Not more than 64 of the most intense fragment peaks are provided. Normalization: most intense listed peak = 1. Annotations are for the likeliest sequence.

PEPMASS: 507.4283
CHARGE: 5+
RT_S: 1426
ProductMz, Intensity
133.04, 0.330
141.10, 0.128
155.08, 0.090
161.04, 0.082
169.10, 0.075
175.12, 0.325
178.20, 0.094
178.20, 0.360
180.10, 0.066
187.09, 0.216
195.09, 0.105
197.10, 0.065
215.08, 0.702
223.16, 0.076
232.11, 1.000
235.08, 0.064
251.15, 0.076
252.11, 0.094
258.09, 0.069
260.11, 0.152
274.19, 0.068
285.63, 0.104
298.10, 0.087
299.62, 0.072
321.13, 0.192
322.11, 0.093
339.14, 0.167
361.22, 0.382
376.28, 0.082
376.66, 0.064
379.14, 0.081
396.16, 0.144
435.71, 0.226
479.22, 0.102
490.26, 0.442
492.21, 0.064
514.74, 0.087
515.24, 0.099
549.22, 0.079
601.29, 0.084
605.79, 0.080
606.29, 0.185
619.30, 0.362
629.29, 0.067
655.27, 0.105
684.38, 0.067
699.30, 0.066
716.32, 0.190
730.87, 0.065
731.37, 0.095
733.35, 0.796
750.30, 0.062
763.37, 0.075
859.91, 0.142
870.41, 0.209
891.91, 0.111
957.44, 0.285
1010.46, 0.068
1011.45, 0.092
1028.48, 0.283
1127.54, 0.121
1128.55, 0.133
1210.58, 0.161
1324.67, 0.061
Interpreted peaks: 133.04 -> a1+, 155.08 -> GP internal, 175.12 -> y1+, 195.09 -> HG internal, 223.16 -> HL-CO internal, 232.11 -> a2+, 251.15 -> HL internal, 252.11 -> NH internal, 258.09 -> PC[+57.0215] internal, 260.11 -> b2+, 274.19 -> y2+, 298.10 -> C[+57.0215]H internal, 299.62 -> b5++, 321.13 -> SNH-H2O internal, 339.14 -> SNH internal, 361.22 -> y3+, 376.66 -> b7++, 396.16 -> SNHG internal, 435.71 -> y7++, 479.22 -> y8++, 490.26 -> y4+, 492.21 -> PPC[+57.0215]H internal, 514.74 -> y9++, 515.24 -> y9++ iso1, 601.29 -> y5-H2O+, 619.30 -> y5+, 655.27 -> b6+, 716.32 -> y6-NH3+, 733.35 -> y6+, 870.41 -> y7+, 957.44 -> y8+, 1010.46 -> y9-H2O+, 1011.45 -> y9-NH3+, 1028.48 -> y9+, 1127.54 -> y10+, 1128.55 -> y10+ iso1, 1210.58 -> y11-CH4SO+
ID: C[+57.0215]VSNHGPPC[+57.0215]HLM[+15.9949]VASHNEESVR - more likely than not, 80%; alternatively C[+57.0215]VSNHGP[+15.9949]PC[+57.0215]HLMVASHNEESVR - less likely, 5%; alternatively C[+57.0215]VSNHGPP[+15.9949]C[+57.0215]HLMVASHNEESVR - less likely, 5%; alternatively C[+57.0215]VSNHGPPC[+57.0215]H[+15.9949]LMVASHNEESVR - less likely, 5%
Source protein: Hydroxyproline dehydrogenase (Prodh2, Q8VCZ9)
Species: Mus musculus

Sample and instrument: organism=Mus musculus. Recorded for this sample: run type: fraction series; material: liver; genotype: Hlcs floxed; time: 24 h fasted; tmt mix: eGFP-injected control and iCre-injected Hlcs liver knockout; fraction: 15. Protease: trypsin. Acquisition details: instrument Orbitrap Fusion Lumos, fragmentation HCD.